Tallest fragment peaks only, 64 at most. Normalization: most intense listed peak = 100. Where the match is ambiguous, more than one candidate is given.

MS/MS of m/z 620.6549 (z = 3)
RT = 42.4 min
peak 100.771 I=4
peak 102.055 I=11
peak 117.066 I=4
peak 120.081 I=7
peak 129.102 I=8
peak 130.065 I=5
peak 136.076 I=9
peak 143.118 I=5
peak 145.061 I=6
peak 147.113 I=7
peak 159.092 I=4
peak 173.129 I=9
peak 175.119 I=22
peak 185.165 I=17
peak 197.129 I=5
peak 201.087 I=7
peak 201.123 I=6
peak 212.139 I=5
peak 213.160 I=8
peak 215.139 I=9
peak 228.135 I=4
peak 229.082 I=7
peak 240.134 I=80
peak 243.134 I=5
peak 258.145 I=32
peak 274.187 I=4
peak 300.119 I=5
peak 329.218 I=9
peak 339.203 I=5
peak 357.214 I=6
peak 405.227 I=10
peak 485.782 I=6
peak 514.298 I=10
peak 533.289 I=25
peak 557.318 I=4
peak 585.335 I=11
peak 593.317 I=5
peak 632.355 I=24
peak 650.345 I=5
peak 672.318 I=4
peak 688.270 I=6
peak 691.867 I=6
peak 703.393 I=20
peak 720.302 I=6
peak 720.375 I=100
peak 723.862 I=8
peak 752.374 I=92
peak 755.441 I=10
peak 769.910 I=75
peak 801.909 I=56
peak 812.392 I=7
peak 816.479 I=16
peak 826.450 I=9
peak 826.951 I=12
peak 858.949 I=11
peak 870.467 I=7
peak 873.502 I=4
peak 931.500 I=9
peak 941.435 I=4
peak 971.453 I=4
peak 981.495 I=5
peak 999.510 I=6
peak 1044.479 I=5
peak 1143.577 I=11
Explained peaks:
| m/z | ion |
|---|---|
| 117.066 | a2 |
| 145.061 | b2 |
| 173.129 | internal-SL-CO |
| 175.119 | y1 |
| 185.165 | internal-LV-CO |
| 201.123 | internal-SL |
| 213.160 | internal-LV |
| 228.135 | internal-VQ |
| 240.134 | b3-H2O |
| 258.145 | b3 |
| 274.187 | y2 |
| 329.218 | a4 |
| 339.203 | b4-H2O |
| 357.214 | b4 |
| 405.227 | y3 |
| 533.289 | y4 |
| 632.355 | y5 |
| 650.345 | y11++ |
| 691.867 | y12-CH4SO++ |
| 703.393 | y6 |
| 720.375 | y13-CH4SO++ |
| 723.862 | y12++ |
| 752.374 | y13++ |
| 769.910 | y14-CH4SO++ |
| 801.909 | y14++ |
| 816.479 | y7 |
| 931.500 | y8 |
| 1044.479 | b10 |
| 1143.577 | y10 |
Peptide candidates: {"GSLVGM[Oxidation]RPDDLAVQMVR": 0.99}
Mods: oxidation on M6; Chemical formula: C77H134N24O25S2; Calculated mass: 1858.9393 Da; Share of listed intensity explained: 74%; Backbone bonds with an ion: 14 of 16; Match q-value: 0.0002; Source protein: Probable beta-ketoacyl CoA thiolase FadA3 (fadA3, O53422); Protein positions: 20-36; Residues whose order the peaks leave open: G1-S2, P8-D9
Apparently also in the isolation window: ELEDGLAPELR/2 at m/z 621.32, with b2 243.134, y4 514.298, y5 585.335, y7 755.441, y8 870.467, y9 999.510

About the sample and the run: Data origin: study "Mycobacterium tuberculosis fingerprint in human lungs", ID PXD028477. The study covers Homo sapiens and Mycobacterium tuberculosis H37Rv. The sample: material: exhaled breath condensate; extract: total protein, trypsin digest. Protease for the digest: trypsin. Which instrument? Q Exactive HF-X.